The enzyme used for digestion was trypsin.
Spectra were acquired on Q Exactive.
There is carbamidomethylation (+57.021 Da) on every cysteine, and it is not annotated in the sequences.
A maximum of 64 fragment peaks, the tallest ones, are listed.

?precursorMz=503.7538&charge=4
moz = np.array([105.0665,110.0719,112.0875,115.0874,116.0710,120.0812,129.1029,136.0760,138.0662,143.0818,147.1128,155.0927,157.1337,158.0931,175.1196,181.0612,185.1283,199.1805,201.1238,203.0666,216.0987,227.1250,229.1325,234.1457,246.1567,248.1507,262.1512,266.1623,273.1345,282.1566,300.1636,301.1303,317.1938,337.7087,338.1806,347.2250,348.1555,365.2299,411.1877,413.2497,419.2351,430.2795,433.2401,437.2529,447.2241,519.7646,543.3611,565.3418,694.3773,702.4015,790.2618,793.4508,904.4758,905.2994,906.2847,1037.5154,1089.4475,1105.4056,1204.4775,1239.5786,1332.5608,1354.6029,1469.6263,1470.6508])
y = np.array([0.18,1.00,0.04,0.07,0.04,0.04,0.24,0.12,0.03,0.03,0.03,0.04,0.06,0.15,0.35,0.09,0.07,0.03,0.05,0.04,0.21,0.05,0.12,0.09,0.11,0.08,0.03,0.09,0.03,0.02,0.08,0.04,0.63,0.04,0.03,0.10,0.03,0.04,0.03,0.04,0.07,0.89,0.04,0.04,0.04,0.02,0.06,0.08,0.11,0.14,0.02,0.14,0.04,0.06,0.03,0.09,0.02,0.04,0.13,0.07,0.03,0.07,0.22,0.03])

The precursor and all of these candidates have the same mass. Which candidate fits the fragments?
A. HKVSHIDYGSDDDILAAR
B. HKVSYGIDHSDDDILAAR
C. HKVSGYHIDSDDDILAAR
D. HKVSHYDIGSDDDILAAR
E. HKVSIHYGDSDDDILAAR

E, i.e. HKVSIHYGDSDDDILAAR.

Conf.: confident, 99%
Matched peaks: Imm-H 110.0719, Imm-R-17 112.0875, int AA-28 115.0874, Imm-Y 136.0760, int AA 143.0818, int LA-28 157.1337, y1-17 158.0931, y1 175.1196, int LA 185.1283, int SI 201.1238, int DS 203.0666, y2-17 229.1325, y2 246.1567, b2-18 248.1507, b2 266.1623, int HY-28 273.1345, y3-17 300.1636, int HY 301.1303, y3 317.1938, int SIH 338.1806, b3-18 347.2250, b3 365.2299, y4-17 413.2497, y4 430.2795, b7^2 433.2401, int VSIH 437.2529, y5 543.3611, b5 565.3418, b6 702.4015, b8-18 904.4758, b9 1037.5154, b11 1239.5786, b12 1354.6029, b13 1469.6263